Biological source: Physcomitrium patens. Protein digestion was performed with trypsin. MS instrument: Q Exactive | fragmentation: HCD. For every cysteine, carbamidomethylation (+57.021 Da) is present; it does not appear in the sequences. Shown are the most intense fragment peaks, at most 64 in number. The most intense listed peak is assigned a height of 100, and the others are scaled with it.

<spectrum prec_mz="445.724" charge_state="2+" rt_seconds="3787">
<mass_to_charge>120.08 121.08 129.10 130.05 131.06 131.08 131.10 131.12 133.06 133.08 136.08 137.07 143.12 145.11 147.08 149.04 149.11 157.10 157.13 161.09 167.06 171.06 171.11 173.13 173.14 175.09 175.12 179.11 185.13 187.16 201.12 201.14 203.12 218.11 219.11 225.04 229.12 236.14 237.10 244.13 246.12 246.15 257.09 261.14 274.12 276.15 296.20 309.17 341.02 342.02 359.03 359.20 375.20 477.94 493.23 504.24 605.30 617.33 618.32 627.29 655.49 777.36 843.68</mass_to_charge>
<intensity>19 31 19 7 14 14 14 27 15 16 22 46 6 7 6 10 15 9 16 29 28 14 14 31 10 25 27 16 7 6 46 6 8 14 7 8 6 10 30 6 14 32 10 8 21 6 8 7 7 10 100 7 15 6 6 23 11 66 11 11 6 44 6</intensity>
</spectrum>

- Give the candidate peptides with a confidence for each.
  ICLEAER [98%]

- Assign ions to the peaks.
  175.12 = y1, 274.12 = b2, 375.20 = y3, 504.24 = y4, 617.33 = y5, 777.36 = y6

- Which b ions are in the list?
  b2.

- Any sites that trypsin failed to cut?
  None.

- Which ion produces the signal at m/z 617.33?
  The annotation at m/z 617.33 is y5, which stands for the last 5 residues (LEAER), charge 1+.